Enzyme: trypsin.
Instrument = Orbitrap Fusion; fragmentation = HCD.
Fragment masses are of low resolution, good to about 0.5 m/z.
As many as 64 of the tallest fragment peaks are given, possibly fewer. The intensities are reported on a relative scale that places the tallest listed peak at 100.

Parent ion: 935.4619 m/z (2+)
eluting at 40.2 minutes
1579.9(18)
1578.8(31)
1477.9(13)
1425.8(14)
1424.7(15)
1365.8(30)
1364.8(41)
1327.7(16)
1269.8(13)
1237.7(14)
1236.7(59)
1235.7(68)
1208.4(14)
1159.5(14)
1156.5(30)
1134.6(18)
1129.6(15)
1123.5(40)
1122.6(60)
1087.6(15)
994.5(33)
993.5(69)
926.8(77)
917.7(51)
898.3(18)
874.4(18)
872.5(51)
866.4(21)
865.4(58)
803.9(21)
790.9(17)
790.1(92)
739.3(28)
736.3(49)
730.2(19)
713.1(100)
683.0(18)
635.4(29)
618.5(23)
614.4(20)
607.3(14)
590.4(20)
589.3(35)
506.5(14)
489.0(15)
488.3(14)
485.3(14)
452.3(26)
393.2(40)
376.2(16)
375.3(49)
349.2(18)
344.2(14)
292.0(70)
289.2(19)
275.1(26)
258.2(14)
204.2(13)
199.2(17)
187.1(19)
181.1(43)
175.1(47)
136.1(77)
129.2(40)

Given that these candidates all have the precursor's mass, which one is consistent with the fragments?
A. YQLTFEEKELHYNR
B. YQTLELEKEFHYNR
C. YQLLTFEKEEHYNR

YQTLELEKEFHYNR, listed as B. Match counts for b and y ions: 11 for A, 22 for B and 9 for C.

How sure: secure, 99%
Peak annotations:
y1 175.1
y2 289.2
y3 452.3
y4 589.3
y5 736.3
y6 865.4
y7 993.5
y8 1122.6
y9 1235.7
y9^2 618.5
y10 1364.8
y10^2 683.0
y11 1477.9
y11^2 739.3
y12 1578.8
y12^2 790.1
b2 292.0
b3 393.2
b5 635.4
b9 1134.6
b2-17 275.1
b3-18 375.3
b4-18 488.3
a5 607.3
b6-18 or y11-18^2 730.2
prec-18^2 926.8
y6 iso1 866.4
y7 iso1 994.5
y8 iso1 1123.5
y9 iso1 1236.7
y10 iso1 1365.8
y12 iso1 1579.9